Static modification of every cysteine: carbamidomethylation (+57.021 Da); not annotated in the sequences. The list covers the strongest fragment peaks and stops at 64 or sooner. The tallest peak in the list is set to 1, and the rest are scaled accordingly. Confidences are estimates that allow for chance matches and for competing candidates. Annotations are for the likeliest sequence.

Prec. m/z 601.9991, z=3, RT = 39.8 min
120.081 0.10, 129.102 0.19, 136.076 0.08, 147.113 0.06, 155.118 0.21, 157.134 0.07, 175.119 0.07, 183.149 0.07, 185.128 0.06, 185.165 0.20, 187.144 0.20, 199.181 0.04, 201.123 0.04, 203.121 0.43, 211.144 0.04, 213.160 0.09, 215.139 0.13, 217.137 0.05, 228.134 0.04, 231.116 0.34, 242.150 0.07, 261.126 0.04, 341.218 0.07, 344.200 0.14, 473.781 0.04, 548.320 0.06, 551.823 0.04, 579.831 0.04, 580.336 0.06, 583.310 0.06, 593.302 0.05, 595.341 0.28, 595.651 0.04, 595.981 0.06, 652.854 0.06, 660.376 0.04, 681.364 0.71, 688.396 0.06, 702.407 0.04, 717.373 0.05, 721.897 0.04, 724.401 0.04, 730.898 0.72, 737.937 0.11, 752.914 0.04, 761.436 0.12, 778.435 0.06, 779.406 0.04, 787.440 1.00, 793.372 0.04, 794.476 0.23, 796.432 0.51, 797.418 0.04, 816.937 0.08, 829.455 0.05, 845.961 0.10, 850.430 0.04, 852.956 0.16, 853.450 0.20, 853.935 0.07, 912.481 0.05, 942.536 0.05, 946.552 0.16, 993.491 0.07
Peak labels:
y15++ 787.440
y14++ 730.898
y13++ 681.364
a2 203.121
b2 231.116
y11++ 595.341
int LV-CO 185.165
y16++ M+1 853.450
y16++ 852.956
y8 946.552
b3 344.200
y6 761.436
int LV 213.160
y1 175.119
y12++ 652.854
y15-H2O++ 778.435
y10++ 551.823
y8++ 473.781
y14-H2O++ 721.897
ID: VMLVGDSGVGKTCLLVR [0.99]
Mods: only the fixed ones | Explained intensity: 57% | Backbone bonds with an ion: 10 of 16 | Precursor neutral mass: 1802.975 Da

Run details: The sample: run type: standard. Fragmentation: HCD. Material: synthetic peptides.